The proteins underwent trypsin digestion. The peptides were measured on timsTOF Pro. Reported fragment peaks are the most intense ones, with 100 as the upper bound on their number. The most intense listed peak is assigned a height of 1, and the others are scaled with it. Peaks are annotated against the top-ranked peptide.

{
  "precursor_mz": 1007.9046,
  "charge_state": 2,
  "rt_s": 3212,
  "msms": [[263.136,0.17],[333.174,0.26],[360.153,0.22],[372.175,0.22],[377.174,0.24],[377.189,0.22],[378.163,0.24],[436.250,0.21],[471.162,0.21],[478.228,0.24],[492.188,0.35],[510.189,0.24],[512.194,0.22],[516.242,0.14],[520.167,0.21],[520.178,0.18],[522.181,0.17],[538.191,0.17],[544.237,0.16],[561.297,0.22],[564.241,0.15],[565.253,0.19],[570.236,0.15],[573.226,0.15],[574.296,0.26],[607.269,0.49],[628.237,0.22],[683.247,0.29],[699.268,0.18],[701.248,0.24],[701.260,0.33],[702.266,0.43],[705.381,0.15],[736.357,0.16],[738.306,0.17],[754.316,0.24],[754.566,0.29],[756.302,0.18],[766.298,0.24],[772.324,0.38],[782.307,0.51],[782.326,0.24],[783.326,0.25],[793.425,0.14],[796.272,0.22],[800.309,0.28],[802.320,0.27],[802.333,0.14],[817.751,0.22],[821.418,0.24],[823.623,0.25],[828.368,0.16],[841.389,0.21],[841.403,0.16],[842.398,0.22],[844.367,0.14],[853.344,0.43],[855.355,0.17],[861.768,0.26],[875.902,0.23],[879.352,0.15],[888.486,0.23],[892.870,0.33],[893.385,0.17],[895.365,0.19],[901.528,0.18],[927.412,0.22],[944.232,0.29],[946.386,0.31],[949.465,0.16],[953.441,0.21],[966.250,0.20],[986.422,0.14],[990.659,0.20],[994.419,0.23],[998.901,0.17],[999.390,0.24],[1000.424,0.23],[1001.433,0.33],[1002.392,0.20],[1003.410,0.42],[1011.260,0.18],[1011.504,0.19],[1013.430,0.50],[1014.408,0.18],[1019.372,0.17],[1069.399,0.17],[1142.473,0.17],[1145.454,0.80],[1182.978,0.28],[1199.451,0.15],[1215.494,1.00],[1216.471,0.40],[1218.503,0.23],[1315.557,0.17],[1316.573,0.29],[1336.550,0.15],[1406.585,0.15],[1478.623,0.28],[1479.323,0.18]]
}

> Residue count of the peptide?
16 amino acid residues.

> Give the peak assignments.
478.228 (y4), 607.269 (y5 +E), 1013.430 (y8 +NYE), 1215.494 (y10 +AM), 892.870 (y14++), 378.163 (b3 +ETF), 538.191 (b4 +C(cam)), 701.260 (b5 +Y), 1002.392 (b8 +VAM), 360.153 (b3-H2O), 520.178 (b4-H2O), 683.247 (b5-H2O), 782.307 (b6-H2O), 853.344 (b7-H2O), 998.901 (prec-H2O++), 999.390 (prec-NH3++), 471.162 (int FC(cam)Y), 570.236 (int FC(cam)YV)

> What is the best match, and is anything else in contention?
ETFC(cam)YVAMNYEEEMAK, 99%

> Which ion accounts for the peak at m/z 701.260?
m/z 701.260 is due to b5, that is, the first 5 residues (ETFCY), charge 1+.

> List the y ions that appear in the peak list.
y4, y5, y8, y10 and y14.

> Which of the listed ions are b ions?
b3, b4, b5 and b8.